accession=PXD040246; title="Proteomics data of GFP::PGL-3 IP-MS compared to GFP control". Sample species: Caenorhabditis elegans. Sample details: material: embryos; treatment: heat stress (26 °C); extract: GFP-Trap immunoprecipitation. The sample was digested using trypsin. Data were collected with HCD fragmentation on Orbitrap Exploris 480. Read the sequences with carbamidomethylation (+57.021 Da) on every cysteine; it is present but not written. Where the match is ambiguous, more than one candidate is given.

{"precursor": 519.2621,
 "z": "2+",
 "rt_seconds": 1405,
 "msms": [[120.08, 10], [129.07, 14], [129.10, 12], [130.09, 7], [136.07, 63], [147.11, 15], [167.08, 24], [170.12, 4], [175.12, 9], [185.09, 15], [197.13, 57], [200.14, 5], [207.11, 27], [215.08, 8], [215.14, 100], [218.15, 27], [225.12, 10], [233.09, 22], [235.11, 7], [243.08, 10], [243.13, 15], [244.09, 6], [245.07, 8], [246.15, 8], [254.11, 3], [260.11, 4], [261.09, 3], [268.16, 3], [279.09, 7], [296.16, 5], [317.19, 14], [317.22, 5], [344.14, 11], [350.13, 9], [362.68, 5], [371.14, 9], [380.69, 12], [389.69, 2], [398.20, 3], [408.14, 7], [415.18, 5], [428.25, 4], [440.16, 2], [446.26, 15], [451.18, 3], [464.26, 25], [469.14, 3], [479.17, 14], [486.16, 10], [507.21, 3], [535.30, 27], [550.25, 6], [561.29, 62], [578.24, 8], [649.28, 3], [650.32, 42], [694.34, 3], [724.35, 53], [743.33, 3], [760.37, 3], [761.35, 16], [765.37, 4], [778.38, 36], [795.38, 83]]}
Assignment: EIAYDEVAK [firm]
Calculated mass: 1036.5077 Da
Error: +1.9 ppm
Protein: Mitotic chromosome and X-chromosome-associated protein mix-1 (mix-1, Q09591)
Taxon: Caenorhabditis elegans
Neutral mass: 1036.510 Da
Residues whose order the peaks leave open: E1-I2, E6-V7
Assignments: 129.10 -> y1-H2O | 130.09 -> y1-NH3 | 136.07 -> Y immonium | 147.11 -> y1 | 200.14 -> y2-H2O | 207.11 -> internal AY-CO | 215.14 -> a2 | 218.15 -> y2 | 225.12 -> b2-H2O | 235.11 -> internal AY | 243.13 -> b2 | 245.07 -> internal DE | 279.09 -> internal YD | 296.16 -> b3-H2O | 344.14 -> internal DEV | 350.13 -> internal AYD | 362.68 -> y6^2+ | 398.20 -> y7^2+ | 408.14 -> internal YDE | 415.18 -> internal DEVA | 428.25 -> y4-H2O | 446.26 -> y4 | 479.17 -> internal AYDE | 507.21 -> internal YDEV | 561.29 -> y5 | 724.35 -> y6 | 795.38 -> y7